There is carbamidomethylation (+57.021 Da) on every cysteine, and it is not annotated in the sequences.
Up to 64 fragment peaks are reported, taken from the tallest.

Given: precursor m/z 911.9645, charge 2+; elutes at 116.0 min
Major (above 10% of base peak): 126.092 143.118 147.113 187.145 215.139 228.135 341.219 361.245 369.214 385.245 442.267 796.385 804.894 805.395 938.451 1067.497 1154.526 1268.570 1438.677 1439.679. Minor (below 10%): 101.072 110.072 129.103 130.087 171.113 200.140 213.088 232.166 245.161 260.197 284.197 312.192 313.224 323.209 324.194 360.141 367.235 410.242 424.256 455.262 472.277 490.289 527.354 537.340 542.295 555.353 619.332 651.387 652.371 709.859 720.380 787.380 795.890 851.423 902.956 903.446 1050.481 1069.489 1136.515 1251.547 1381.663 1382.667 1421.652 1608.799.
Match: TLK(+42.01)GLNSESMTEETLK [0.95] or (+42.01)-TLKGLNSESMTEETLK [0.05]
Mods: acetylation on K3 | Monoisotopic mass: 1821.9030 Da | Matched intensity: 91% | Bond coverage: 14 of 15 | Source protein: Carbamoyl-phosphate synthase [ammonia], mitochondrial (CPS1, P31327) | Position in protein: 890-905 | Observed mass: 1821.914 Da | Stretches of unproven order: T1-L2
Assigned peaks, assuming the first: {"y1": 147.113, "y2": 260.197, "y3": 361.245, "y4": 490.289, "y5": 619.332, "y6": 720.380, "y7": 851.423, "y8": 938.451, "y9": 1067.497, "y10": 1154.526, "y11": 1268.570, "y12": 1381.663, "y13": 1438.677, "y14 2+": 804.894, "b2": 215.139, "b3": 385.245, "b4": 442.267, "b5": 555.353, "y1-H2O": 129.103, "y1-NH3": 130.087, "y4-H2O": 472.277, "y10-H2O": 1136.515, "y11-NH3": 1251.547, "y13-NH3": 1421.652, "y14-H2O 2+": 795.890, "y14-NH3 2+": 796.385, "b3-H2O": 367.235, "b4-H2O": 424.256, "b5-H2O": 537.340, "b6-H2O": 651.387, "b6-NH3": 652.371, "a2": 187.145, "a5": 527.354, "precursor-H2O 2+": 902.956, "precursor-NH3 2+": 903.446, "int(GL)": 171.113, "int(K(+42.01)G-CO)": 200.140, "int(K(+42.01)G)": 228.135, "int(LK(+42.01))": 284.197, "int(LK(+42.01)G)": 341.219, "int(TEE)": 360.141, "int(K(+42.01)GLN)": 455.262, "K(ac)-NH3 immonium": 126.092, "K(ac) immonium": 143.118, "y14 2+ 13C": 805.395, "y12 13C": 1382.667, "y13 13C": 1439.679}

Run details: The material is from Homo sapiens. Sample details: method: Q Exactive, LC-MS/MS. enzyme=trypsin. MS/MS fragmentation: HCD.